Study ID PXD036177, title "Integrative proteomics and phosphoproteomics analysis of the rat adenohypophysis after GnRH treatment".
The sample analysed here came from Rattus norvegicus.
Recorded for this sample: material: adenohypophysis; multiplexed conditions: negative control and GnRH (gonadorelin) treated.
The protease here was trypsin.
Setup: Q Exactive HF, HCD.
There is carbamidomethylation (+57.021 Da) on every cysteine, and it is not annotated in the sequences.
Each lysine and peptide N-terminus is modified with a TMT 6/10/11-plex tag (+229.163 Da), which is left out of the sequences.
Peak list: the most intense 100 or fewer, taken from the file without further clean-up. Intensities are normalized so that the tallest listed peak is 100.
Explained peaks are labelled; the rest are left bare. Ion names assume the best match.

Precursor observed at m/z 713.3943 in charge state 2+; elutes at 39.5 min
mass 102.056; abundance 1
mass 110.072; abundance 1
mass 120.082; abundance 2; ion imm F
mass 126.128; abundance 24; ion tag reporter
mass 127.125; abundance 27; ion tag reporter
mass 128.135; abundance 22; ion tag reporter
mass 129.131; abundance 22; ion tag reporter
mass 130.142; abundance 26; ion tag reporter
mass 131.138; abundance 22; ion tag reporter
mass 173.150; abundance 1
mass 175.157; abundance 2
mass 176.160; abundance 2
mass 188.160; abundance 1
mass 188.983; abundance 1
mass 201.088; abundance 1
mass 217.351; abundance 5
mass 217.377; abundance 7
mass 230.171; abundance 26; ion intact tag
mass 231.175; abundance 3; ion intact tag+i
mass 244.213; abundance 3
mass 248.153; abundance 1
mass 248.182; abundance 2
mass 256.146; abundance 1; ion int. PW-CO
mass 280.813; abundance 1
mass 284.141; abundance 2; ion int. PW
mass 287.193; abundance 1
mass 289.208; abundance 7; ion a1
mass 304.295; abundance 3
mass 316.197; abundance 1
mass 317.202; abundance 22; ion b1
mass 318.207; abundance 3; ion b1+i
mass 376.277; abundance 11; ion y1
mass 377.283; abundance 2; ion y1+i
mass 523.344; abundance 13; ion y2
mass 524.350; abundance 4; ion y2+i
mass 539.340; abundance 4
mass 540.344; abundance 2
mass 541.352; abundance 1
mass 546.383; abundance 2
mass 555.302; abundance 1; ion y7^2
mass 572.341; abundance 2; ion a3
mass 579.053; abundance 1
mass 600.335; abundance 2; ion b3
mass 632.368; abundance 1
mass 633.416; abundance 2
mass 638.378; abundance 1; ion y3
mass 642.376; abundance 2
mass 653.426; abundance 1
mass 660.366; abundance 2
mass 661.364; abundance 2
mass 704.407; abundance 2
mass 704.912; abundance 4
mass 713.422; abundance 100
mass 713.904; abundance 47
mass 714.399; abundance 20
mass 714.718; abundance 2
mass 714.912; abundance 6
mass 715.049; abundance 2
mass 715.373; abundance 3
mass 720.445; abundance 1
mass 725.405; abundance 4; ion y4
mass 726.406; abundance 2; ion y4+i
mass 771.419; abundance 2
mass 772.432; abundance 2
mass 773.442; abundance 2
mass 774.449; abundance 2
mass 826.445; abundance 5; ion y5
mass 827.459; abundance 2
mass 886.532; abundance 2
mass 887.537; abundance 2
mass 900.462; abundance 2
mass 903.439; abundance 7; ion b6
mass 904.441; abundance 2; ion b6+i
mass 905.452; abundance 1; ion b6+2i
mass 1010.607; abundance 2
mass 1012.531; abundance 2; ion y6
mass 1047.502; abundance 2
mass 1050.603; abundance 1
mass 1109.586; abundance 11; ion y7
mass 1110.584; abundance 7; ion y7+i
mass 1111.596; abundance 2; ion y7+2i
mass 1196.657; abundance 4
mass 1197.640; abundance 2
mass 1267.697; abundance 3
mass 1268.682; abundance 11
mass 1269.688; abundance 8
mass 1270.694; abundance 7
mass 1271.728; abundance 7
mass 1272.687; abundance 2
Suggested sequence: SPWTSDFK (prob. 99%)
PTMs: only the fixed ones; Chemical formula: C61[13C]8H102N12[15N]2O18; Precursor mass error: +2.4 ppm; Bond coverage: 7 of 7